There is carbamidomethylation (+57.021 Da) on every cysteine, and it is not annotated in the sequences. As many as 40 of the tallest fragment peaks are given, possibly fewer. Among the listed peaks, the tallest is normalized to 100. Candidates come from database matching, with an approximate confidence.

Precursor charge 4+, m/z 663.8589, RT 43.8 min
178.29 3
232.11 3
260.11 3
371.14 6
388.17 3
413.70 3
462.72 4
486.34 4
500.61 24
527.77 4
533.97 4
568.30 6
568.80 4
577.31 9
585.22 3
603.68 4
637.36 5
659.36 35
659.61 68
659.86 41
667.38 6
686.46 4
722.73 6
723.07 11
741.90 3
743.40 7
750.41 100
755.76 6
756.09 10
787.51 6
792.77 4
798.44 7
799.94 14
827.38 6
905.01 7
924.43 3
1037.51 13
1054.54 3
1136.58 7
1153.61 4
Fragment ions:
m/z 486.34: y4
m/z 686.46: y6
m/z 787.51: y7
m/z 637.36: y11²⁺
m/z 750.41: y13²⁺
m/z 500.61: y13³⁺
m/z 799.94: y14²⁺
m/z 905.01: y16²⁺
m/z 603.68: y16³⁺
m/z 722.73: y20³⁺
m/z 755.76: y21³⁺
m/z 798.44: y22³⁺
m/z 260.11: b2
m/z 388.17: b3
m/z 1054.54: b10
m/z 527.77: b10²⁺
m/z 1153.61: b11
m/z 577.31: b11²⁺
m/z 741.90: y13-NH3²⁺
m/z 371.14: b3-NH3
m/z 827.38: b8-NH3
m/z 413.70: b8-H2O²⁺
m/z 924.43: b9-NH3
m/z 462.72: b9-NH3²⁺
m/z 1037.51: b10-NH3
m/z 1136.58: b11-NH3
m/z 568.30: b11-H2O²⁺
m/z 568.80: b11-NH3²⁺
m/z 232.11: a2
m/z 659.36: prec-H2O⁴⁺
m/z 659.61: prec-NH3⁴⁺
m/z 585.22: int PEEND
m/z 659.86: prec-NH3⁴⁺ 13C
m/z 723.07: y20³⁺ 13C
m/z 756.09: y21³⁺ 13C
Proposed sequence: QMQVGGKDPLVPEENDKTTVIALR[+14.0157]
Confidence in the match: very low

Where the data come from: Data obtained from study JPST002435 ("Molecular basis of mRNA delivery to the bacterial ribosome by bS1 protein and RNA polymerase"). Origin (species): Escherichia coli. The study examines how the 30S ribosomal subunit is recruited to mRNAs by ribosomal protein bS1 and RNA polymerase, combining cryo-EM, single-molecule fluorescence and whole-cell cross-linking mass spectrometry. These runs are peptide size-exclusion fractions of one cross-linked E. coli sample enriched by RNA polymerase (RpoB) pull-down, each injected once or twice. Sample details: fraction: peptide SEC fraction 7. Proteins were subjected to digestion with trypsin. Peptides were fragmented with HCD and the spectra were recorded on Orbitrap Fusion Lumos.